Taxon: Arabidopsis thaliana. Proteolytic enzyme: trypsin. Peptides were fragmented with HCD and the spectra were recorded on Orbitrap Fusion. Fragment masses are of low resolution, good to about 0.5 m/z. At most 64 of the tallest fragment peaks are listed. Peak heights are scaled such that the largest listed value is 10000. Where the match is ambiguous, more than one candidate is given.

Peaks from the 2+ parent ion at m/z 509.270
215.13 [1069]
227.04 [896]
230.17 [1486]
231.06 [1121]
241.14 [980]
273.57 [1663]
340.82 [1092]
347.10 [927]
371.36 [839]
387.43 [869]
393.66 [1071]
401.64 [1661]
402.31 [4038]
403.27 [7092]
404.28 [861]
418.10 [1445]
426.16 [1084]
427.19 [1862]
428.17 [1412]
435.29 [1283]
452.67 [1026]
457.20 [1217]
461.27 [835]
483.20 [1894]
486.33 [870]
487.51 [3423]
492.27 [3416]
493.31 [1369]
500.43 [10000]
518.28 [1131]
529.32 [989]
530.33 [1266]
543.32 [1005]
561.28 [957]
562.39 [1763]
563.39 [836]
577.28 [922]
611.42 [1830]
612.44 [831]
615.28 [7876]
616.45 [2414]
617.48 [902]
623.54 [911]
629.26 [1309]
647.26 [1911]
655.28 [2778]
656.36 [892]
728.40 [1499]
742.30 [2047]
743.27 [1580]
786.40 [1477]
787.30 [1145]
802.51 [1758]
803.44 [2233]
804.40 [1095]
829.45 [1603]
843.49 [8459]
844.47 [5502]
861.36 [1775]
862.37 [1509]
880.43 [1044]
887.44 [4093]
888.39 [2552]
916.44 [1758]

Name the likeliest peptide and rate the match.
ITREDIDR - very high

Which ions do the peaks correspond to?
{"y3": 403.27, "y4": 518.28, "y5": 647.26, "y6": 803.44, "y6++": 402.31, "b2": 215.13, "b3": 371.36, "b5": 615.28, "b6": 728.40, "b7": 843.49, "b4-NH3": 483.20, "precursor-H2O++": 500.43, "y3 13C": 404.28, "b5 13C": 616.45, "y6 13C": 804.40, "b7 13C": 844.47}

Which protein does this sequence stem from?
Sucrose-phosphate synthase 4 (SPS4, F4JLK2), residues 376 to 383; it is shared, with other genes numbering 4.

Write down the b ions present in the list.
b2, b3, b5, b6 and b7.

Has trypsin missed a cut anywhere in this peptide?
The enzyme failed to cut after R3, giving a count of 1.